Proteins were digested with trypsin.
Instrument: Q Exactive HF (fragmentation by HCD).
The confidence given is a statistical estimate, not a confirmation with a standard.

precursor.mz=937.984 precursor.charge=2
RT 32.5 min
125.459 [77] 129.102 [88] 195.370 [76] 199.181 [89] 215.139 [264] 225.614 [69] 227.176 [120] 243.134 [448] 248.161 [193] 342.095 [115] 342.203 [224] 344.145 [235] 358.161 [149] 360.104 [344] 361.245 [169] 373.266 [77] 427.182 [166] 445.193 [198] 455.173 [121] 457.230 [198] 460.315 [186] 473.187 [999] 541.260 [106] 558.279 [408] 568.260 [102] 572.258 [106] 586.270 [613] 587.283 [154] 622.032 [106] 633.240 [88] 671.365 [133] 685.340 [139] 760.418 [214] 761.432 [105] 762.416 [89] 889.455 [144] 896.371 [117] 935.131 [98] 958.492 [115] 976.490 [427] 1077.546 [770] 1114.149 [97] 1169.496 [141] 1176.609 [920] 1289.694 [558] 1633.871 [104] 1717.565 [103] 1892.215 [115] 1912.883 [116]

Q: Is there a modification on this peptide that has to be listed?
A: No, there is none to report.

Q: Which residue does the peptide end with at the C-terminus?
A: Lysine, written K.

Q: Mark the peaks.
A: y2 +TK at 248.161, y3 +I at 361.245, y4 +V at 460.315, y7 +GNE at 760.418, y8 +E at 889.455, y9 +S at 976.490, y10 +T at 1077.546, y11 +V at 1176.609, y12 +I at 1289.694, b2 +IE at 243.134, b3 +D at 358.161, b4 +D at 473.187, b5 +I at 586.270, y1-H2O at 129.102, y9-H2O at 958.492, b4-H2O at 455.173, b5-H2O at 568.260, a2 at 215.139, a4 at 445.193, a5 at 558.279, II-CO internal at 199.181, II internal at 227.176, EDD-H2O internal at 342.095, DII internal at 342.203, DDI internal at 344.145, EDD internal at 360.104, DDII internal at 457.230

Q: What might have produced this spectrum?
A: IEDDIIVTSEGNEVITK (prob. 99%)

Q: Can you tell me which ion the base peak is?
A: m/z 473.187 corresponds to b4, i.e. the first 4 residues (IEDD), charge 1+.

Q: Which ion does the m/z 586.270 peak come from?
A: For m/z 586.270, the assignment is b5: the first 5 residues (IEDDI), charge 1+.

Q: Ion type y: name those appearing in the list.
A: y2, y3, y4, y7, y8, y9, y10, y11 and y12.